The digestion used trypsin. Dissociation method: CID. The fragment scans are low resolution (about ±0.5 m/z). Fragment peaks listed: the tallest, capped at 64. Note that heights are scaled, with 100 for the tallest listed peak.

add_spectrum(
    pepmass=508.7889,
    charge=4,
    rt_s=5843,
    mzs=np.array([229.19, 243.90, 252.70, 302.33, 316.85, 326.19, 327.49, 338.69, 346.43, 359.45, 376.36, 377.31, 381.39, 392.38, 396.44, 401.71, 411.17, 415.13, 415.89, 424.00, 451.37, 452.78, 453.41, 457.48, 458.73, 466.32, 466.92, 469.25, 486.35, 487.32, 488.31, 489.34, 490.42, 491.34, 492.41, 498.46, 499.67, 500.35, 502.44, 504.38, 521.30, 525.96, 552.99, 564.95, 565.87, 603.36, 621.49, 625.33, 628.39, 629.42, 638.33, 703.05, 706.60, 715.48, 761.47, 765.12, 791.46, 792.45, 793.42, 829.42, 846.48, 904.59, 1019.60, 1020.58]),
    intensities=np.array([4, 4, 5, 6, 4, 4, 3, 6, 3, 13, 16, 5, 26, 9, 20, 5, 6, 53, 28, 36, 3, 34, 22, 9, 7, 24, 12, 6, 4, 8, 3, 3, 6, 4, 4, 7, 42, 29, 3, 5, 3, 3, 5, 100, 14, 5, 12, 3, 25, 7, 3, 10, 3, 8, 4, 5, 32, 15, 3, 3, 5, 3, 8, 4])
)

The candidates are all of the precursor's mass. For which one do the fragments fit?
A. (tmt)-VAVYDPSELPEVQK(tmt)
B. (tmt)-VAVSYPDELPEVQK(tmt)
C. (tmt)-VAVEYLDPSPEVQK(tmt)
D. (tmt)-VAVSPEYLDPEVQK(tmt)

C. Tally of matched b and y ions: 9 for A, 9 for B, 16 for C and 8 for D.

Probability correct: 99%
Fragment assignments: y1+ +K(tmt) (376.36); y2+ +Q (504.38); y2++ (252.70); y3+ +V (603.36); y8++ (564.95); y9++ +L (621.49); y10++ +Y (703.05); b4+ (628.39); b5+ +Y (791.46); b5++ (396.44); b6+ +L (904.59); b6++ (452.78); b7+ +D (1019.60); y2-H2O+ (486.35); y2-NH3+ (487.32); y1+ M+1 (377.31); y2-NH3+ M+1 (488.31); b4+ M+1 (629.42); b5+ M+1 (792.45); b7+ M+1 (1020.58)